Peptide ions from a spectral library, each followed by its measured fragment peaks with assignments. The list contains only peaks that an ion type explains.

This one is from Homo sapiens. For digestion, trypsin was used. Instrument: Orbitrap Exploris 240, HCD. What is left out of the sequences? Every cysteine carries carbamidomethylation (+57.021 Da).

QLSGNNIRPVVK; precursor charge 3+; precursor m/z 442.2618
129.102, 0.55 (y1-H2O)
130.086, 0.45 (y1-NH3)
145.060, 0.05 (internal SG)
147.113, 0.55 (y1)
169.133, 0.07 (internal PV-CO)
173.129, 0.05 (y3^2)
183.113, 0.05 (internal LS-H2O)
197.128, 0.78 (internal PV)
200.139, 0.17 (internal NI-CO)
201.123, 0.05 (internal LS)
214.154, 0.21 (a2)
224.139, 0.10 (b2-H2O)
225.121, 0.11 (b2-NH3)
228.135, 0.10 (internal NI)
246.181, 0.16 (y2)
413.266, 0.05 (y7^2)
433.238, 0.06 (b8-H2O^2)
436.258, 0.51 (prec-H2O^3)
470.291, 0.13 (y8^2)
490.290, 0.05 (y9-NH3^2)
498.801, 0.31 (y9^2)
531.296, 0.37 (b10-H2O^2)
533.809, 0.11 (y10-NH3^2)
542.317, 1.00 (y10^2)
580.830, 0.20 (b11-H2O^2)
598.405, 0.10 (y5)
711.492, 0.07 (y6)
825.538, 0.06 (y7)
Match probability: 0.99

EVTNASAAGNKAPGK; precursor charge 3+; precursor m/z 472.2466
129.102, 1.00 (y1-H2O)
130.086, 0.12 (y1-NH3)
147.113, 0.23 (y1)
201.123, 0.26 (a2)
204.133, 0.07 (y2)
211.106, 0.07 (b2-H2O)
301.188, 0.17 (y3)
371.714, 0.07 (y8^2)
442.243, 0.07 (y10-NH3^2)
444.217, 0.12 (b4)
450.747, 0.08 (y10^2)
486.263, 0.06 (y11^2)
593.807, 0.06 (y13^2)
594.312, 0.07 (y13^2 M+1)
742.413, 0.08 (y8)
813.456, 0.06 (y9)
Match probability: 0.99

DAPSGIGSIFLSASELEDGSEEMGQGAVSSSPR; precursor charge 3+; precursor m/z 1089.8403
120.081, 0.12 (F immonium)
175.119, 0.18 (y1)
272.172, 0.33 (y2)
355.199, 0.08 (internal PSGI)
359.204, 0.33 (y3)
446.239, 0.23 (y4)
533.269, 0.88 (y5)
541.261, 0.17 (b6)
632.340, 0.32 (y6)
667.306, 0.11 (b8-H2O)
685.316, 0.12 (b8)
703.379, 0.17 (y7)
760.396, 0.69 (y8)
780.385, 0.17 (b9-H2O)
798.400, 0.12 (b9)
888.454, 0.15 (y9)
928.461, 0.08 (y10-NH3)
945.476, 1.00 (b10)
1040.530, 0.09 (b11-H2O)
1058.552, 0.23 (b11)
1076.513, 0.34 (y11)
1205.564, 0.23 (y12)
1334.602, 0.17 (y13)
1478.670, 0.13 (y15)
1593.671, 0.16 (y16)
1722.745, 0.09 (y17)
Match probability: 0.99

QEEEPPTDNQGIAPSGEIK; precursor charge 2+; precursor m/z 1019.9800
130.087, 0.05 (y1-NH3)
147.113, 0.07 (y1)
230.114, 0.05 (a2)
240.098, 0.06 (b2-H2O)
241.081, 0.17 (b2-NH3)
258.108, 0.11 (b2)
259.090, 0.09 (internal EE)
260.197, 0.05 (y2)
296.162, 0.03 (internal PPT)
356.143, 0.04 (internal EEP)
369.141, 0.07 (b3-H2O)
370.124, 0.11 (b3-NH3)
371.157, 0.05 (internal PSGE)
387.152, 0.11 (b3)
411.186, 0.10 (internal PPTD)
446.261, 0.03 (y4)
484.241, 0.04 (internal PSGEI)
498.183, 0.20 (b4-H2O)
516.193, 0.09 (b4)
533.291, 0.03 (y5)
612.330, 0.06 (y6-H2O)
630.344, 0.38 (y6)
653.287, 0.04 (internal PPTDNQ)
683.378, 0.03 (y7-H2O)
701.381, 0.28 (y7)
710.304, 0.03 (b6)
753.382, 0.04 (y15-H2O^2)
753.884, 0.05 (y15-NH3^2)
762.387, 1.00 (y15^2)
871.484, 0.12 (y9)
1010.984, 0.10 (prec-H2O^2)
1113.598, 0.10 (y11)
1228.610, 0.06 (y12)
1321.568, 0.03 (b12-NH3)
1426.716, 0.13 (y14)
1506.746, 0.04 (y15-NH3)
1523.762, 0.50 (y15)
1652.804, 0.03 (y16)
Match probability: 0.99